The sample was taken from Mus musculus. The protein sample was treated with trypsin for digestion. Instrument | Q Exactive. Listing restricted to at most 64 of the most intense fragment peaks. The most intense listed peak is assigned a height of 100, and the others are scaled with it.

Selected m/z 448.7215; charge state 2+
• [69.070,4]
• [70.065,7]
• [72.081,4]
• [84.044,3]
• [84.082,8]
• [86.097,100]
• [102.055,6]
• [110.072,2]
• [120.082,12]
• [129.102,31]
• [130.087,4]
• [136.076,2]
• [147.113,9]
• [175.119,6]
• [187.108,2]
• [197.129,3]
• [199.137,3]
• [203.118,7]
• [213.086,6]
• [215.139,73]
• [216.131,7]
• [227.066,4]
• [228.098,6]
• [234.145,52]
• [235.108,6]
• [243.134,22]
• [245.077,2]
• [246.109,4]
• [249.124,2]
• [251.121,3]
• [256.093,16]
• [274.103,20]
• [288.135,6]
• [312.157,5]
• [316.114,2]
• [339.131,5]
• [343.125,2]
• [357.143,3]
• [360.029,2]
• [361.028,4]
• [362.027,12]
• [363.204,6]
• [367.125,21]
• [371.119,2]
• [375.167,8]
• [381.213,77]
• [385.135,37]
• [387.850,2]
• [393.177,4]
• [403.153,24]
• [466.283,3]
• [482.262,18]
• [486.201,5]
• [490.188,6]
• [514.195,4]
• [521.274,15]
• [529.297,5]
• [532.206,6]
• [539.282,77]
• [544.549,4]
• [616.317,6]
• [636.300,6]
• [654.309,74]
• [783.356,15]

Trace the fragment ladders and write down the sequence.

Precursor (2+) at m/z 448.7215: neutral mass 895.428 Da.

y ladder, read from the C-terminal end, beginning with water plus a proton (19.018):
y1 147.113: +128.095 = K
y2 234.145: +87.032 = S
y3 381.213: +147.068 = F
y4 482.262: +101.049 = T
y5 539.282: +57.020 = G
y6 654.309: +115.027 = D
y7 783.356: +129.047 = E
Subtracting the last y ion from MH+: 113.08 = L/I

The peptide in the match is IEDGTFSK, at 895.429 Da by calculation. The ladders do not distinguish L from I.

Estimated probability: 99%
Annotation: 84.044 imm(E-18), 84.082 imm(K-17), 86.097 imm(L/I), 102.055 imm(E), 120.082 imm(F), 129.102 y1-18, 130.087 y1-17, 147.113 y1, 215.139 a2, 227.066 internal ED-18, 234.145 y2, 235.108 internal FS, 243.134 b2, 245.077 internal ED, 249.124 internal TF, 256.093 internal DGT-18, 274.103 internal DGT, 363.204 y3-18, 381.213 y3, 393.177 internal GTFS, 482.262 y4, 521.274 y5-18, 539.282 y5, 636.300 y6-18, 654.309 y6, 783.356 y7